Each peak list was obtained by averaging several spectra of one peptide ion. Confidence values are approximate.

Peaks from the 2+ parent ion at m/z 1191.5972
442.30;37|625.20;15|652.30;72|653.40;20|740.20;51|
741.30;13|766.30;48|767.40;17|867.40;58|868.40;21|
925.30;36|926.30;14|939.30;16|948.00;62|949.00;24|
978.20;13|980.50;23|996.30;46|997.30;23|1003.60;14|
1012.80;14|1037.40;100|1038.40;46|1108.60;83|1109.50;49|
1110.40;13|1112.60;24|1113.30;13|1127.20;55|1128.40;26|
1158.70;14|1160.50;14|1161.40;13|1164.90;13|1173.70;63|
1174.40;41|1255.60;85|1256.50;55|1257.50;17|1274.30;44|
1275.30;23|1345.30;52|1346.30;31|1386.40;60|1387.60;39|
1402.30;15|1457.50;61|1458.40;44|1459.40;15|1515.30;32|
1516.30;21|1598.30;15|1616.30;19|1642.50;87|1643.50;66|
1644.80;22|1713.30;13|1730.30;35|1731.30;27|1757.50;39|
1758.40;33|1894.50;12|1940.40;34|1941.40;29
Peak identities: 442.30 is y4 | 652.30 is y6 +PL | 766.30 is y7 +N | 867.40 is y8 +T | 980.50 is y9 +L | 1037.40 is y10 +G | 1108.60 is y11 +A | 1255.60 is y12 +F | 1386.40 is y13 +M | 1457.50 is y14 +A | 1642.50 is y16 +GQ | 1757.50 is y17 +D | 1894.50 is y18 +H | 948.00 is y18++ | 1012.80 is y19++ +E | 1112.60 is y21++ +SI | 625.20 is b6 | 740.20 is b7 +D | 925.30 is b9 +GQ | 996.30 is b10 +A | 1127.20 is b11 +M | 1274.30 is b12 +F | 1345.30 is b13 +A | 1402.30 is b14 +G | 1515.30 is b15 +L | 1003.60 is y19-H2O++ | 978.20 is b10-H2O | 653.40 is y6 isotope | 741.30 is b7 isotope | 767.40 is y7 isotope | 868.40 is y8 isotope | 926.30 is b9 isotope | 997.30 is b10 isotope | 1038.40 is y10 isotope | 1109.50 is y11 isotope | 1256.50 is y12 isotope | 1275.30 is b12 isotope | 1346.30 is b13 isotope | 1387.60 is y13 isotope | 1458.40 is y14 isotope | 1516.30 is b15 isotope | 1643.50 is y16 isotope | 1758.40 is y17 isotope
Proposed peptide: ASSIEHDGQAMFAGLTNPLPVAR 0.99
Modified residues: none
Monoisotopic mass: 2381.1798 Da
Residues the ladder does not order: A1-S2, S3-I4, G8-Q9, P18-L19, P20-R23

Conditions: The biological material was derived from Escherichia coli. Precursor fragmentation: CID. Low-resolution MS/MS; allow 0.5 m/z on fragment masses.